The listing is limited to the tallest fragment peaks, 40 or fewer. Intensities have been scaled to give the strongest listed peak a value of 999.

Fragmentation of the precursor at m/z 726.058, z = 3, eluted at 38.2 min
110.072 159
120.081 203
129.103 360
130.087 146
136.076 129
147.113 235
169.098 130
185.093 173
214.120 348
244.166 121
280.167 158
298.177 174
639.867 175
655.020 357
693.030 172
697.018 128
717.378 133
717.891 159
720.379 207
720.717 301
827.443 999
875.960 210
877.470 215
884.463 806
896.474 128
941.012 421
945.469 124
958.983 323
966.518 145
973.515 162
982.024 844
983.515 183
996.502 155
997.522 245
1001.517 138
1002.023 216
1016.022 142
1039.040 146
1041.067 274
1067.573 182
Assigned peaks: 147.11 = y(1)+ +K, 966.52 = y(9)+, 1067.57 = y(10)+ +T, 982.02 = y(18)++, 655.02 = y(18)+++, 1039.04 = y(19)++ +N, 693.03 = y(19)+++, 214.12 = b(2)+ +VN, 996.50 = b(9)+, 958.98 = b(18)++, 129.10 = y(1)-H2O+, 130.09 = y(1)-NH3+, 973.52 = y(18)-NH3++, 720.38 = p-NH3+++, 720.72 = p-NH3+++ isotope
Peptide call: VNPDRPMSVLTDAILSGQLK plus a sodium ion in place of a proton (+21.982 Da), site not determined
Confidence in the match: 40%
Precursor neutral mass: 2175.152 Da

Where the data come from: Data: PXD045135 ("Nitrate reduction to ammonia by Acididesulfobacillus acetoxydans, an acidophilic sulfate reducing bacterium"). Sample origin: Acididesulfobacillus acetoxydans. Conditions of this sample: strain: DSM 29876; material: cells; medium: anoxic basal medium with glycerol and yeast extract; time: mid-exponential phase; treatment: nitrate as electron acceptor (20 mM nitrate). Proteins were proteolysed with trypsin. How were the spectra acquired? On Orbitrap Exploris 480, using HCD.